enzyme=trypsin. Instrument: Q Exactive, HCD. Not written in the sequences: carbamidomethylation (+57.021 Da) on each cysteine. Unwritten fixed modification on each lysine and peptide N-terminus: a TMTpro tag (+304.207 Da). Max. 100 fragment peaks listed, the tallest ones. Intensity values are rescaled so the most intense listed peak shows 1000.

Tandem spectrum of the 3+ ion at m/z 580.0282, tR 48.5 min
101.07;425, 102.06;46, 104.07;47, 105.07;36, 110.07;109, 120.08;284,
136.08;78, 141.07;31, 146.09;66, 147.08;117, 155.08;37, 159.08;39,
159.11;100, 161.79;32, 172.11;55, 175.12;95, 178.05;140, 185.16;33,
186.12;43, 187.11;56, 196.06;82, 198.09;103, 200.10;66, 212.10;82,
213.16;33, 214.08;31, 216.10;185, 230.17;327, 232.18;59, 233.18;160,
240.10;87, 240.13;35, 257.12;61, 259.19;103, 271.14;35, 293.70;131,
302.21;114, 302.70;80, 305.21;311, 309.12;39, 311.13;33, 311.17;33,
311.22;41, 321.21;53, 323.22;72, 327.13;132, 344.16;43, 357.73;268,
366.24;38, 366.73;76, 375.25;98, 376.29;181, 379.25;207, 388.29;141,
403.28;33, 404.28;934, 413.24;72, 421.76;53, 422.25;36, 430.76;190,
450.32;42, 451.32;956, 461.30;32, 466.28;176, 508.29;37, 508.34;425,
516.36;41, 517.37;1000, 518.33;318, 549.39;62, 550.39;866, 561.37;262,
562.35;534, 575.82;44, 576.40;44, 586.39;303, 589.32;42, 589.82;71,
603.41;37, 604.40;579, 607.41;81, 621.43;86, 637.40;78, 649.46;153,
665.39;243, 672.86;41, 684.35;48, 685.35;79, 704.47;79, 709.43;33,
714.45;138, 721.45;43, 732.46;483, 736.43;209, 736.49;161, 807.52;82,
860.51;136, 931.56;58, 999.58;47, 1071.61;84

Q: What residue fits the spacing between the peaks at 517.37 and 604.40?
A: The match is serine (S): gap 87.03, residue mass 87.03.

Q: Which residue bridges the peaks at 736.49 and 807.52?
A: They sit 71.03 apart, and that matches alanine (A) (residue mass 71.04).

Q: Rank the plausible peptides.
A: VLSQQAASVVK [0.99]

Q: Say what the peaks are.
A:
m/z 101.07: immonium Q
m/z 141.07: int(AS-H2O)
m/z 159.08: int(AS)
m/z 159.11: int(SV-CO)
m/z 172.11: int(QA-CO)
m/z 187.11: int(SV)
m/z 198.09: int(SQ-H2O)
m/z 200.10: int(QA)
m/z 216.10: int(SQ)
m/z 257.12: int(QQ)
m/z 271.14: int(QAA)
m/z 305.21: intact tag
m/z 344.16: int(SQQ)
m/z 376.29: a1+
m/z 404.28: b1+
m/z 451.32: y1+
m/z 517.37: b2+
m/z 550.39: y2+
m/z 576.40: a3+
m/z 586.39: b3-H2O+
m/z 604.40: b3+
m/z 649.46: y3+
m/z 704.47: a4+
m/z 714.45: b4-H2O+
m/z 732.46: b4+
m/z 736.49: y4+
m/z 807.52: y5+
m/z 860.51: b5+
m/z 931.56: b6+
m/z 1071.61: b8-H2O+

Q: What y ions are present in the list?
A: y1, y2, y3, y4 and y5.